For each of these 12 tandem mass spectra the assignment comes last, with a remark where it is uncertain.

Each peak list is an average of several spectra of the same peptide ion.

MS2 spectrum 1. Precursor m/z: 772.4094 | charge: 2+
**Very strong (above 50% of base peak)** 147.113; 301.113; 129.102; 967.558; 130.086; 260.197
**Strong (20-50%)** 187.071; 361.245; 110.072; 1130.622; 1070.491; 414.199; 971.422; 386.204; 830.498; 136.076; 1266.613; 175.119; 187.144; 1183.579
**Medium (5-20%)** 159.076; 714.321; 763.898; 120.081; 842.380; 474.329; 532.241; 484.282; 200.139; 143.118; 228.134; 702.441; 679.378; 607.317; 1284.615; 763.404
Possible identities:
* GENLYHQEVLTLK, almost certain, 99%
Mods: none
Share of listed intensity explained: 90%
Backbone bonds with an ion: 11 of 12
Marked peaks:
immonium H	110.072
y(1)-H2O	129.102
y(1)-NH3	130.086
immonium Y	136.076
y(1)	147.113
a(2)	159.076
b(2)	187.071
int NL-CO	200.139
int NL	228.134
y(2)	260.197
b(3)	301.113
y(3)	361.245
a(4)	386.204
b(4)	414.199
y(4)	474.329
y(8)(2+)	484.282
y(11)(2+)	679.378
y(6)	702.441
b(6)	714.321
p-H2O(2+)	763.404
p-NH3(2+)	763.898
y(7)	830.498
b(7)	842.380
y(8)	967.558
b(8)	971.422
b(9)	1070.491
y(9)	1130.622
b(10)	1183.579
b(11)-H2O	1266.613
b(11)	1284.615

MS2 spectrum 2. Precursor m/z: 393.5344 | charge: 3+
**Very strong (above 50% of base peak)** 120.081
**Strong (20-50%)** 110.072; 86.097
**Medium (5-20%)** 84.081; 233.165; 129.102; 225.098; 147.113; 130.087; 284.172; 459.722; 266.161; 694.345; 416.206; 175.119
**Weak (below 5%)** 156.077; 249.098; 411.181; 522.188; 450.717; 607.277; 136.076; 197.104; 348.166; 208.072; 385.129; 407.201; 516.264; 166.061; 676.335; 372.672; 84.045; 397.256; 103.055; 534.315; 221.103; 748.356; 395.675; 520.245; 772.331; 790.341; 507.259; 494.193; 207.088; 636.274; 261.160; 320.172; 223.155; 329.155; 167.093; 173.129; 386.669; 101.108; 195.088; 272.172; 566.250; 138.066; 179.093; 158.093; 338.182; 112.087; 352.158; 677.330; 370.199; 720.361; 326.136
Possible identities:
* FLSHC(cam)HIHK, almost certain, 99%
Mods: carbamidomethylation on C5
Share of listed intensity explained: 80%
Backbone bonds with an ion: 8 of 8
Marked peaks:
immonium K-NH3	84.081
immonium L/I	86.097
immonium K	101.108
immonium H	110.072
immonium F	120.081
y(1)-H2O	129.102
y(1)-NH3	130.087
y(1)	147.113
int SH-CO	197.104
int SH-H2O	207.088
int SH	225.098
a(2)	233.165
b(2)	261.160
y(2)-H2O	266.161
y(2)	284.172
int LSH-H2O	320.172
int LSH	338.182
int SHC(cam)	385.129
y(3)	397.256
int C(cam)HI	411.181
y(6)(2+)	416.206
y(7)-H2O(2+)	450.717
y(7)(2+)	459.722
y(8)-H2O(2+)	507.259
y(8)(2+)	516.264
int SHC(cam)H	522.188
y(4)	534.315
y(5)	694.345

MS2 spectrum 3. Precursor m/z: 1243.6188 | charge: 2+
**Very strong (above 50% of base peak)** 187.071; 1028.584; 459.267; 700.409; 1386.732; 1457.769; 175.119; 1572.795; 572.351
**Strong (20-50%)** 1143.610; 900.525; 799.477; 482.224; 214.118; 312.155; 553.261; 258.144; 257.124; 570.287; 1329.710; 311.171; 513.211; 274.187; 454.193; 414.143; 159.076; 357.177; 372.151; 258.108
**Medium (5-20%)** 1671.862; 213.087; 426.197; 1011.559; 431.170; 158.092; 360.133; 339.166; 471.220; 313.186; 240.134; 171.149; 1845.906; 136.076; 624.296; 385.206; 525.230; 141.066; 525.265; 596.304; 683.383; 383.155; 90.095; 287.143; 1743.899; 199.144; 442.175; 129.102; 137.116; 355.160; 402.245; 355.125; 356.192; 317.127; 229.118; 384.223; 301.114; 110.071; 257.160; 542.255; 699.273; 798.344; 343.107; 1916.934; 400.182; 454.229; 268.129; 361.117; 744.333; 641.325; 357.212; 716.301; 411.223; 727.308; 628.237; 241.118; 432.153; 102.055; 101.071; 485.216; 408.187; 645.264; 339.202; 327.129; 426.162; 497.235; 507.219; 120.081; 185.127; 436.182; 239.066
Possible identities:
* GEVVNAACAVDAGSVDQTVQLGQVR, almost certain, 99%
Mods: none
Share of listed intensity explained: 66%
Backbone bonds with an ion: 20 of 24
Marked peaks:
immonium Q	101.071
immonium E	102.055
y(1)-NH3	158.092
a(2)	159.076
int VV-CO	171.149
y(1)	175.119
b(2)	187.071
int VV	199.144
int VN	214.118
int EV	229.118
int NAA	257.124
y(2)-NH3	257.160
a(3)	258.144
b(3)-H2O	268.129
y(2)	274.187
int VVN	313.186
int AACA	317.127
int VNAA	356.192
int AVDA	357.177
a(4)	357.212
int NAAC	360.133
int VVNA	384.223
b(4)	385.206
y(3)	402.245
y(4)	459.267
b(5)-NH3	482.224
b(6)-NH3	553.261
b(6)	570.287
y(5)	572.351
b(7)-NH3	624.296
b(7)	641.325
y(6)-NH3	683.383
y(6)	700.409
b(8)-NH3	727.308
b(8)	744.333
b(9)-NH3	798.344
y(7)	799.477
y(8)	900.525
y(9)-NH3	1011.559
y(9)	1028.584
y(10)	1143.610
y(12)	1329.710
y(13)	1386.732
y(14)	1457.769
y(15)	1572.795
y(16)	1671.862
y(18)	1845.906
y(19)	1916.934

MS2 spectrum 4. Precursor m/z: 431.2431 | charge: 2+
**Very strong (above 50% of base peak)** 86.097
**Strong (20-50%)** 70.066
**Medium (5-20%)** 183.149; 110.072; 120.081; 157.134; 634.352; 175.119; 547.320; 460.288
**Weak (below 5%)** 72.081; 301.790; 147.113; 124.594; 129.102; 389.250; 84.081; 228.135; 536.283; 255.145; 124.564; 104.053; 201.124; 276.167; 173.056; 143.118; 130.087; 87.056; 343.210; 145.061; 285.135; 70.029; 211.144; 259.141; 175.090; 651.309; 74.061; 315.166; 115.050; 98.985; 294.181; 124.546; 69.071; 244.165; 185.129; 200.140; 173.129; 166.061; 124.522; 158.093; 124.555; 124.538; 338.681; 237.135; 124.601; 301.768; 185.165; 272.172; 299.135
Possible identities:
* GGISSAITR, almost certain, 99%
Mods: none
Share of listed intensity explained: 49%
Backbone bonds with an ion: 7 of 8
Marked peaks:
immonium T	74.061
immonium L/I	86.097
a(2)	87.056
b(2)	115.050
int AI-CO	157.134
y(1)-NH3	158.093
int IS-CO	173.129
y(1)	175.119
int AI	185.129
a(3)	200.140
int IS	201.124
b(3)	228.135
y(2)-NH3	259.141
y(2)	276.167
b(4)	315.166
y(3)	389.250
y(4)	460.288
y(5)	547.320
y(6)	634.352

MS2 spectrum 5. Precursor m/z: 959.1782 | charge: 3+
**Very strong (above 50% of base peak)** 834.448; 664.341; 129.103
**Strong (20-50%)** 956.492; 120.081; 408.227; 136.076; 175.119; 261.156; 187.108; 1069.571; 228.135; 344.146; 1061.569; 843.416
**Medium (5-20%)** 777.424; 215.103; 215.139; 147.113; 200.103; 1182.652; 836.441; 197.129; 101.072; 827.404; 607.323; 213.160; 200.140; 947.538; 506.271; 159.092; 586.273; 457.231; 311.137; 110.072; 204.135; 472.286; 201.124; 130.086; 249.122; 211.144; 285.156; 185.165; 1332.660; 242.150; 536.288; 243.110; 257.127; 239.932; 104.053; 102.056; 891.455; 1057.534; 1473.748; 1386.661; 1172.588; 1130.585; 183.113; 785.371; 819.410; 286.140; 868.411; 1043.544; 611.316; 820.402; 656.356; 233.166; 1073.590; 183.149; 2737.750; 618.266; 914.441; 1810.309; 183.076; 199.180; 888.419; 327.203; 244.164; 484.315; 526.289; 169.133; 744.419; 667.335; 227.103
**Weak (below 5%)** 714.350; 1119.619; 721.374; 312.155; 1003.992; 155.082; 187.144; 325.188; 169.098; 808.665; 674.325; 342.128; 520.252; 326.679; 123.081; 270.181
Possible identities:
* FR(cit)DVELEKELLIEAQNLGLGAQFGGK, more likely than not, 70%
* FRDVELEKELLIEAQN(deam)LGLGAQFGGK, less likely, 20%
These differ only in where the modification sits.
Marked peaks for the first candidate:
immonium Q	101.072
immonium E	102.056
immonium F	120.081
y(1)-H2O	129.103
y(1)-NH3	130.086
y(1)	147.113
y(2)-NH3	187.108
y(2)	204.135
int GLG	228.135
int LGA	242.150
int GAQ	257.127
y(3)	261.156
int NLG	285.156
int DVE	344.146
y(4)	408.227
int DVEL	457.231
int KELL	484.315
y(5)	536.288
y(6)	607.323
y(7)	664.341
y(8)	777.424
y(9)	834.448
y(10)	947.538
b(16)-NH3(2+)	956.492
y(11)	1061.569
y(12)-NH3	1172.588

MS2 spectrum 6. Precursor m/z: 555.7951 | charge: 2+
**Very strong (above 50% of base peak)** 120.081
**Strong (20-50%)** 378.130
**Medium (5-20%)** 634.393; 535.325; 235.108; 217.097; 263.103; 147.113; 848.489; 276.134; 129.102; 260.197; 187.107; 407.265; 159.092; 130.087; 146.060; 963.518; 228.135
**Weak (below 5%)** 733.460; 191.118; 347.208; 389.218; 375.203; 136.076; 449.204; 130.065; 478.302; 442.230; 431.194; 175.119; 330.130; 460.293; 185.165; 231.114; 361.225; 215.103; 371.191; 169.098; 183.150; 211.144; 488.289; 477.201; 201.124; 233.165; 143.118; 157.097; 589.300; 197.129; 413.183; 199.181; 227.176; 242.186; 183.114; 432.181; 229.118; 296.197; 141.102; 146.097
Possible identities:
* FDDVVGAFLK, almost certain, 99%
Mods: none
Share of listed intensity explained: 77%
Backbone bonds with an ion: 9 of 9
Marked peaks:
immonium F	120.081
y(1)-H2O	129.102
y(1)-NH3	130.087
y(1)	147.113
int VG	157.097
int DV-CO	187.107
int DV	215.103
int VGA	228.135
a(2)	235.108
y(2)-H2O	242.186
y(2)	260.197
b(2)	263.103
int GAF	276.134
int DDV	330.130
int DVVG	371.191
int VGAF	375.203
b(3)	378.130
int GAFL	389.218
y(3)	407.265
a(4)	449.204
y(4)-H2O	460.293
b(4)	477.201
y(4)	478.302
y(5)	535.325
y(6)	634.393
y(7)	733.460
y(8)	848.489
y(9)	963.518

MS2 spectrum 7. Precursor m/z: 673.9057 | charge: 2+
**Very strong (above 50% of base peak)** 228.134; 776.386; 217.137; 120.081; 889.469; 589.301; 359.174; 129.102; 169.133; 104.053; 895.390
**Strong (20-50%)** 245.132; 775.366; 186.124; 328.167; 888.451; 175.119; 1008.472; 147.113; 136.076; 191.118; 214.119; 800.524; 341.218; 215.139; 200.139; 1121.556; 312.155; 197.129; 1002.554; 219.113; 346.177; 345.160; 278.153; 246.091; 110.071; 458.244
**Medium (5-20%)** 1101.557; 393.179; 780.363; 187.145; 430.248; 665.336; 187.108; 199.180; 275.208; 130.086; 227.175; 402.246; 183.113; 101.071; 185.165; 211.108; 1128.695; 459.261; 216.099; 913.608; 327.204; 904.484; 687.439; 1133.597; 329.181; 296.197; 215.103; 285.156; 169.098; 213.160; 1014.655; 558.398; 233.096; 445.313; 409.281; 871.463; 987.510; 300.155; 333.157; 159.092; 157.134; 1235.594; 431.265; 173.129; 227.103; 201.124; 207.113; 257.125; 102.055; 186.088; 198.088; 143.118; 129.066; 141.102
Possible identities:
* FANTLLELGIKK, highly likely, 90%
Mods: none
Share of listed intensity explained: 17%
Backbone bonds with an ion: 9 of 11
Marked peaks:
immonium E	102.055
immonium F	120.081
y(1)-H2O	129.102
y(1)-NH3	130.086
y(1)	147.113
a(2)	191.118
b(2)	219.113
y(2)	275.208
b(3)	333.157
y(4)	445.313
y(5)	558.398
y(6)	687.439
y(7)	800.524
y(8)	913.608
y(9)	1014.655
y(10)	1128.695

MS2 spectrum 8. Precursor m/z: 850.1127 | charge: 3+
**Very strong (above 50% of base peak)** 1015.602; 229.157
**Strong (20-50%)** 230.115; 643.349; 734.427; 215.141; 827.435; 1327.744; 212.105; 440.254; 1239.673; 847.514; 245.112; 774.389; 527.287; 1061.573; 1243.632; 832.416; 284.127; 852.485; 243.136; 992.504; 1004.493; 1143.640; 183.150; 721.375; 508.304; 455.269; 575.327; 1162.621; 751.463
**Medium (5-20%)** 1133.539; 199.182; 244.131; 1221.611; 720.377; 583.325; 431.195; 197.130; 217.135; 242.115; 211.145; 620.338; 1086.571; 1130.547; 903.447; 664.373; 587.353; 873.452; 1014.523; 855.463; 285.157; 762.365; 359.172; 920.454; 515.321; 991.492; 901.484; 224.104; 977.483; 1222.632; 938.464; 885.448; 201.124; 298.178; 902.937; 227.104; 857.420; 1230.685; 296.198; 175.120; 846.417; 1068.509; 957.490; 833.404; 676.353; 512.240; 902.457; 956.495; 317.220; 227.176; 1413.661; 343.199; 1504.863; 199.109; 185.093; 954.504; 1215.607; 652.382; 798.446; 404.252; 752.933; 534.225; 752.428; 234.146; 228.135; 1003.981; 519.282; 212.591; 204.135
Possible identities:
* FTQPGEFIGPFPSGAPAIFAAQVAK, highly likely, 90%
Mods: none
Share of listed intensity explained: 26%
Backbone bonds with an ion: 11 of 24
Marked peaks:
y(2)-NH3	201.124
int PSG-H2O	224.104
int PSG	242.115
int PGE	284.127
y(3)	317.220
b(3)-H2O	359.172
int PGEF	431.195
y(10)(2+)	508.304
y(6)	587.353
y(14)(2+)	664.373
y(7)	734.427
y(8)	847.514
b(8)-H2O	902.457
b(8)-NH3	903.447
b(8)	920.454
b(9)	977.483
y(10)	1015.602
y(22)(2+)	1086.571
y(12)	1143.640
b(11)	1221.611
b(11) 13C	1222.632
y(13)	1230.685
y(14)	1327.744

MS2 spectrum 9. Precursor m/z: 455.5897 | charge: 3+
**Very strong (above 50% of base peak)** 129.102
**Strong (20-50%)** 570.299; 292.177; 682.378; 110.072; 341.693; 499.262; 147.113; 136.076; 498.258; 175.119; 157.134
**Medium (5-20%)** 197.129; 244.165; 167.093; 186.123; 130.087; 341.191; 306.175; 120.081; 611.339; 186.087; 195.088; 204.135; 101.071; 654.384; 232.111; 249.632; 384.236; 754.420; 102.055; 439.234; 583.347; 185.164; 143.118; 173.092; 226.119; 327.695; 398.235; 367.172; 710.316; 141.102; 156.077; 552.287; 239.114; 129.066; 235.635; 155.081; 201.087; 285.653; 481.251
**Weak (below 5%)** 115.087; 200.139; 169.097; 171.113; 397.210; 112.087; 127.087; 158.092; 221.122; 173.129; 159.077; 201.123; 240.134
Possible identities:
* FRHGIAIAGTHGK, almost certain, 99%
Mods: none
Share of listed intensity explained: 66%
Backbone bonds with an ion: 9 of 12
Marked peaks:
int AG-CO	101.071
immonium H	110.072
immonium R-NH3	112.087
immonium F	120.081
int AG	129.066
y(1)-H2O	129.102
y(1)-NH3	130.087
int GI-CO	143.118
y(1)	147.113
int GT	159.077
int HG-CO	167.093
int GI	171.113
y(2)-H2O	186.123
int HG	195.088
y(2)	204.135
b(3)(2+)	221.122
int TH	239.114
b(4)(2+)	249.632
y(6)(2+)	285.653
b(5)(2+)	306.175
y(3)	341.191
b(6)(2+)	341.693
int AGTH	367.172
b(7)(2+)	398.235
y(5)-H2O	481.251
b(4)	498.258
y(5)	499.262
y(6)-H2O	552.287
y(6)	570.299
a(5)	583.347
b(5)	611.339
a(6)	654.384
b(6)	682.378
y(8)	754.420

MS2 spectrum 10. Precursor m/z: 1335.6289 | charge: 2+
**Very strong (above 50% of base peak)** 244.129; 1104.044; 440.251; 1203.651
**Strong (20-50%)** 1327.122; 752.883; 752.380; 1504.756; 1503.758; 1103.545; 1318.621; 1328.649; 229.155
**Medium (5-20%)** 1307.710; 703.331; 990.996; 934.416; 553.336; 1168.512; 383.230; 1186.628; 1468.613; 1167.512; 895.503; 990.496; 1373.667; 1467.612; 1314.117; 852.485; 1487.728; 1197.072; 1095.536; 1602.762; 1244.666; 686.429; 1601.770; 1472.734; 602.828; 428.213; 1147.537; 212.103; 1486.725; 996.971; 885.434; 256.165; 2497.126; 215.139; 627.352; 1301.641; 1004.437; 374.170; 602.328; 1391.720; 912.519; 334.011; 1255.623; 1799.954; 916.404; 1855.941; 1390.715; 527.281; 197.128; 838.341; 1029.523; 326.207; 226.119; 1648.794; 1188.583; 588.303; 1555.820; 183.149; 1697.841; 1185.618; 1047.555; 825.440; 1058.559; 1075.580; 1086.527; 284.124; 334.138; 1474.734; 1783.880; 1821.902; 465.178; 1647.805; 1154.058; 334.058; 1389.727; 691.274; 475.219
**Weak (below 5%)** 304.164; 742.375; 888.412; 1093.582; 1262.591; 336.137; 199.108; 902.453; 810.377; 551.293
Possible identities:
* FMGEPEFTIDNADQYPEILRER, almost certain, 99%
Mods: none
Share of listed intensity explained: 50%
Backbone bonds with an ion: 11 of 21
Marked peaks:
int GEP	284.124
y(2)	304.164
b(3)	336.137
int PEF	374.170
b(4)	465.178
int PEFT	475.219
int PEFTI	588.303
y(5)	686.429
b(6)	691.274
int PEFTID	703.331
y(12)(2+)	752.380
y(12)(2+) 13C	752.883
b(7)	838.341
y(7)-NH3	895.503
y(7)	912.519
y(16)(2+)	990.496
y(16)(2+) 13C	990.996
y(8)-NH3	1058.559
y(8)	1075.580
y(18)(2+)	1103.545
y(18)(2+) 13C	1104.044
b(10)	1167.512
b(10) 13C	1168.512
y(9)-H2O	1185.618
y(9)-NH3	1186.628
y(9)	1203.651
y(10)-NH3	1301.641
p-NH3(2+)	1327.122
y(11)	1389.727
y(11) 13C	1390.715
y(11) 13C2	1391.720
b(13)	1467.612
b(13) 13C	1468.613
y(12)-NH3	1486.725
y(12)-NH3 13C	1487.728
y(12)	1503.758
y(12) 13C	1504.756
y(13)-NH3	1601.770
y(13)-NH3 13C	1602.762

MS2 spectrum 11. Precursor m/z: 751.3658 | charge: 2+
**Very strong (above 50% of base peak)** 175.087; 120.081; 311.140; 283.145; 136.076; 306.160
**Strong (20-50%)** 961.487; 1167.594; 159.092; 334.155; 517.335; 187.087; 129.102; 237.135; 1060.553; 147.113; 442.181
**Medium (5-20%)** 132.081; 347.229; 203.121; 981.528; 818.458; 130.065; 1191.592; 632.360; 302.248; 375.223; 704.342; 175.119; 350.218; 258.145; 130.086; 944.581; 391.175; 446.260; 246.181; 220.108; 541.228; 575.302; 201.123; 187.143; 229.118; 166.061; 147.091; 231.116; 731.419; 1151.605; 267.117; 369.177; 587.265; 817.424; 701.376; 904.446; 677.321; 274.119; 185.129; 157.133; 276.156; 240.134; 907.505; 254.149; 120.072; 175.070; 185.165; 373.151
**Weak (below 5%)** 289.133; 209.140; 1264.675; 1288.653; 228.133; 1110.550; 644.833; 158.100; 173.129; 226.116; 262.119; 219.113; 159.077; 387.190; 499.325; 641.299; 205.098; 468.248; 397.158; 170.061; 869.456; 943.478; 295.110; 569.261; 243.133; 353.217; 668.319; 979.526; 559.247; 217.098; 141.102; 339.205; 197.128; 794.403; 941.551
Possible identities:
* FYMVGSIEEAVEK, almost certain, 99%
Mods: none
Share of listed intensity explained: 46%
Backbone bonds with an ion: 11 of 12
Marked peaks:
immonium F	120.081
y(1)-H2O	129.102
y(1)-NH3	130.086
immonium Y	136.076
y(1)	147.113
int SI-CO	173.129
int SI	201.123
int MV-CO	203.121
int VE	229.118
int MV	231.116
int IE	243.133
y(2)-H2O	258.145
int YM-CO	267.117
y(2)	276.156
a(2)	283.145
int YM	295.110
b(2)	311.140
y(3)	375.223
int GSIE	387.190
b(3)	442.181
y(4)	446.260
y(5)	575.302
y(6)	704.342
y(7)	817.424
y(8)	904.446
y(9)-H2O	943.478
y(9)	961.487
y(10)	1060.553
y(11)	1191.592

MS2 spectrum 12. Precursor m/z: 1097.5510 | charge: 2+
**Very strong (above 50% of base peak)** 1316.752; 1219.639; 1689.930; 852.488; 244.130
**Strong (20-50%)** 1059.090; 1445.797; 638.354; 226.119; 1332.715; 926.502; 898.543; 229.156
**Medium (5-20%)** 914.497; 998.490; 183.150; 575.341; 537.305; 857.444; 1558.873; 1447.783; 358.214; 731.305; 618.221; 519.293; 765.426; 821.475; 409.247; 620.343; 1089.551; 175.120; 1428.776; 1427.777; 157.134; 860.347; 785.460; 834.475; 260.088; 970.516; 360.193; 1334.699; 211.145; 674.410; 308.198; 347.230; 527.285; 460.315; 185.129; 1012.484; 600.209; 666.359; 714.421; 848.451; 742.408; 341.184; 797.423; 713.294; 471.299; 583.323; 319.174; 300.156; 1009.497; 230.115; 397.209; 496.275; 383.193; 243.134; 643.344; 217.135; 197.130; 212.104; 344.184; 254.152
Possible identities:
* GDSMSGTIEPGDLLFVDITVK, highly likely, 90%
Mods: none
Share of listed intensity explained: 28%
Backbone bonds with an ion: 9 of 20
Marked peaks:
y(2)-NH3	229.156
b(3)	260.088
int TIE	344.184
y(3)	347.230
int PGDL	383.193
int IEPG	397.209
y(4)	460.315
int PGDLL	496.275
y(5)	575.341
b(7)-H2O	618.221
int PGDLLF	643.344
y(6)	674.410
b(8)-H2O	731.305
y(7)	821.475
b(9)-H2O	860.347
y(12)	1316.752
y(13)-H2O	1427.777
y(13)-NH3	1428.776
y(13)	1445.797
y(14)	1558.873

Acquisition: The sample originates from Escherichia coli. The peptide ions were fragmented by HCD.